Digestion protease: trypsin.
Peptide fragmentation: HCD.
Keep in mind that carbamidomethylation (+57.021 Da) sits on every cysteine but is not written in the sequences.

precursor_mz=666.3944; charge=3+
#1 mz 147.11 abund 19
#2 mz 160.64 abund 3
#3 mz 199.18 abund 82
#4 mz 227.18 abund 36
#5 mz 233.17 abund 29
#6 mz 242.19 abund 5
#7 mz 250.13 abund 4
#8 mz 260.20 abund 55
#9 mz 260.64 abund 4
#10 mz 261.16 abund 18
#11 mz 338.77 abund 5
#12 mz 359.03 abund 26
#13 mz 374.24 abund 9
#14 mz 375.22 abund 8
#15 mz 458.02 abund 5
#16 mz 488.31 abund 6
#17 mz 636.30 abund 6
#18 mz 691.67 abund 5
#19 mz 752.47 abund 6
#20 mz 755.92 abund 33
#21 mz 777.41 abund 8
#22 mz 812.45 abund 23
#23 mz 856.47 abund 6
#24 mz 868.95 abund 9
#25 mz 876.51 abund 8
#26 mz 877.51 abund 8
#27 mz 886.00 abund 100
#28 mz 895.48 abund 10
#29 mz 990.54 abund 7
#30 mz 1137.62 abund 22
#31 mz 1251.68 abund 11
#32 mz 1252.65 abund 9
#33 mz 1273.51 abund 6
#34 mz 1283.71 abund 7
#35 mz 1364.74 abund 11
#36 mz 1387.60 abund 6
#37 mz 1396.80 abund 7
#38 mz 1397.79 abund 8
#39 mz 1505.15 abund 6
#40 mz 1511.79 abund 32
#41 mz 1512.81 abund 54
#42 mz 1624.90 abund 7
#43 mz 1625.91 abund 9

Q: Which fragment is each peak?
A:
147.11: y1
199.18: a2
227.18: b2
233.17: internal-IF-CO
242.19: y2-H2O
260.20: y2
261.16: internal-IF
374.24: b3
375.22: y3
488.31: y4
755.92: y12++
886.00: y14++
895.48: y7
1396.80: y11
1397.79: y11 isotope

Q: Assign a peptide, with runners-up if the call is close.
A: LIFLNFVRVPYFIDLK
Est. probability: 0.99
Alternatives: none found

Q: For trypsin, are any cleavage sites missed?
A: 1 (after R8).

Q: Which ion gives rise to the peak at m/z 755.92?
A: The annotation at m/z 755.92 is y12++, which stands for the last 12 residues (NFVRVPYFIDLK), charge 2+.